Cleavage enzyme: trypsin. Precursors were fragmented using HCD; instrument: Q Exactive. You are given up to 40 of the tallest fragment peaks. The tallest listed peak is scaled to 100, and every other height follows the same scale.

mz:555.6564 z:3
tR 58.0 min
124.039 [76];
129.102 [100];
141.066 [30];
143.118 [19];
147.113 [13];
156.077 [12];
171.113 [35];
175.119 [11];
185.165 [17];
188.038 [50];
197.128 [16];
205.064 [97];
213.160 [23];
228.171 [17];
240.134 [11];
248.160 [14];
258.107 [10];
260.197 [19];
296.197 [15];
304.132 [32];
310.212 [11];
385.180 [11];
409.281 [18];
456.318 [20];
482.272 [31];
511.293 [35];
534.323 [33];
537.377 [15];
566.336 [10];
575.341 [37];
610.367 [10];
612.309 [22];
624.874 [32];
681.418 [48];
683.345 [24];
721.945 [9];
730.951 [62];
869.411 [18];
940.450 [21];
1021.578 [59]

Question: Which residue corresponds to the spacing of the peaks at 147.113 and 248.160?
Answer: The gap comes to 101.047. The residue that fits is threonine (T), residue mass 101.048.

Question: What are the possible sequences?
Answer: GM(+15.99)VLVKPNSIKPHTK
Probability: 0.99
Also possible: none close

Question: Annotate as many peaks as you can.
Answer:
147.113	y1+
248.160	y2+
482.272	y4+
610.367	y5+
1021.578	y9+
511.293	y9++
575.341	y10++
624.874	y11++
681.418	y12++
730.951	y13++
205.064	b2+
304.132	b3+
129.102	y1-H2O+
566.336	y10-H2O++
721.945	y13-H2O++
141.066	b2-CH4SO+
240.134	b3-CH4SO+
534.323	precursor-CH4SO+++
185.165	VL-CO internal
213.160	VL internal
228.171	VK internal

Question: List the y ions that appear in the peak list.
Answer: y1, y2, y4, y5, y9, y10, y11, y12 and y13.